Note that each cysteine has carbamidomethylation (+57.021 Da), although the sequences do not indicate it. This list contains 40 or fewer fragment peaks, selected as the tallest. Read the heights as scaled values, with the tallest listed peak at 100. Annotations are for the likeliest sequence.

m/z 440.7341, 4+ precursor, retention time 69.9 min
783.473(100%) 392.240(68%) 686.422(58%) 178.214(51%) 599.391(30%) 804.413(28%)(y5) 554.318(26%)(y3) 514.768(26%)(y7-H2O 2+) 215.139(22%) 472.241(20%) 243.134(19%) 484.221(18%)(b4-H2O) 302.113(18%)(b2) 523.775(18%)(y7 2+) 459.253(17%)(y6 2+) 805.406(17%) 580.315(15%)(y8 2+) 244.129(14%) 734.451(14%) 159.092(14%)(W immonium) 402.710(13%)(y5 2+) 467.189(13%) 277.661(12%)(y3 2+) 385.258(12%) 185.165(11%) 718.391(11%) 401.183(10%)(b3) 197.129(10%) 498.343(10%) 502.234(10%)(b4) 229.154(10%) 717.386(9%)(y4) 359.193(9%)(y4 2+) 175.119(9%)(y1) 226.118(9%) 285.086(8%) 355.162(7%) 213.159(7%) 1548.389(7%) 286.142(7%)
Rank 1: WDVTVLELSYHK(+114.04)R
Confidence: confident
Modified residues: a diglycine remnant of ubiquitin on K12
Chemical formula: C80H122N22O23
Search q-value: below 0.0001
Organism: Homo sapiens
Precursor neutral mass: 1758.907 Da
Order not shown by the fragments: W1-D2, H11-K12

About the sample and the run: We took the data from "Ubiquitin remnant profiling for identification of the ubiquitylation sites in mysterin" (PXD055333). The biological source of the sample is Homo sapiens. Conditions of this sample: strain: HEK293T; material: cells; genotype: mysterin wild type overexpression; extract: K-ε-GG ubiquitin remnant peptide enrichment. Proteolysis: trypsin. Measured on Orbitrap Fusion Lumos (HCD).